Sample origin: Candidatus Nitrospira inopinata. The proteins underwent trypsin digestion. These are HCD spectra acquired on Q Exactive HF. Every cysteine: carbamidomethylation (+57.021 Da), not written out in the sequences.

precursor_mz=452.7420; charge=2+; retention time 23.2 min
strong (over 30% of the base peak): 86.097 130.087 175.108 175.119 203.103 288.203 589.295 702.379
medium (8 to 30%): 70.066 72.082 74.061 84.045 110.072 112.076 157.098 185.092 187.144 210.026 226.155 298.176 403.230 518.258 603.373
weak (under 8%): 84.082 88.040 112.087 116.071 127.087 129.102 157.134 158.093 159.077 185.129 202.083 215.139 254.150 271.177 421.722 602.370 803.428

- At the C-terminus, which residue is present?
  Arginine, i.e. R.

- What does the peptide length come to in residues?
  Residue count: 8.

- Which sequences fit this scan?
  TTLADDLR
Estimated confidence: almost certain

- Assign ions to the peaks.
  a1 at 74.061, Imm-L/I at 86.097, Imm-D at 88.040, Imm-R-NH3 at 112.087, int. LA-CO at 157.134, y1-NH3 at 158.093, a2 at 175.108, y1 at 175.119, b2-H2O at 185.092, int. LA at 185.129, int. TL-CO at 187.144, b2 at 203.103, int. TL at 215.139, y2-NH3 at 271.177, y2 at 288.203, b3-H2O at 298.176, y3 at 403.230, y4 at 518.258, y5 at 589.295, y6 at 702.379, y7 at 803.428

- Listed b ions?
  b2.

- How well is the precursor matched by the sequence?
  Using the theoretical m/z of 452.7404, one obtains an error of +3.6 ppm.

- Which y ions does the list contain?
  y1, y2, y3, y4, y5, y6 and y7.

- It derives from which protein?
  Shikimate dehydrogenase (NADP(+)) (aroE, A0A0S4KSJ4), residues 162 to 169.